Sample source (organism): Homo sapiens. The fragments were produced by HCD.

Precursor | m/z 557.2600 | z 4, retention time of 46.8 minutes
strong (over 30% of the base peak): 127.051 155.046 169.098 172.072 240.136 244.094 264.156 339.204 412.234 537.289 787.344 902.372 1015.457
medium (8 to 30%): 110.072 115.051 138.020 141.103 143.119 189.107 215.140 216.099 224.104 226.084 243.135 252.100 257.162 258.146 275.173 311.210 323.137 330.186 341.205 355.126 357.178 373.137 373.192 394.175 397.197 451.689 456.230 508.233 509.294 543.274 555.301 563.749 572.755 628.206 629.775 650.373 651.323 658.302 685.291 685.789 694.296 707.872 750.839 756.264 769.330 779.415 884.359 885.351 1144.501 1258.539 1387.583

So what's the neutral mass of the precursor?
(m/z − 1.00728) × 4 = 2225.011 Da.

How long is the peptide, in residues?
A total of 19 residues.

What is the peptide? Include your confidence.
  NPAAVC(+57.02)LLENELDEDMHQK | 0.90

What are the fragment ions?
{"110.072": "Imm-H", "141.103": "internal-PA-CO", "169.098": "internal-PA", "215.140": "internal-LE-CO", "216.099": "internal-EN-CO", "226.084": "internal-EN-H2O", "240.136": "internal-PAA", "243.135": "internal-LE", "244.094": "internal-EN", "257.162": "y2-H2O", "258.146": "y2-NH3", "275.173": "y2", "339.204": "internal-PAAV", "355.126": "internal-ENE-H2O", "357.178": "internal-LEN", "373.137": "internal-ENE", "373.192": "internal-VC(+57.02)L", "394.175": "y6^2", "412.234": "y3", "451.689": "y7^2", "508.233": "y8^2", "543.274": "y4", "563.749": "y9-H2O^2", "572.755": "y9^2", "629.775": "y10^2", "658.302": "y5", "685.291": "y11-H2O^2", "685.789": "y11-NH3^2", "694.296": "y11^2", "750.839": "y12^2", "769.330": "y6-H2O", "787.344": "y6", "884.359": "y7-H2O", "885.351": "y7-NH3", "902.372": "y7", "1015.457": "y8", "1144.501": "y9", "1258.539": "y10", "1387.583": "y11"}

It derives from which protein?
Phenazine biosynthesis-like domain-containing protein (PBLD, P30039), residues 19 to 37.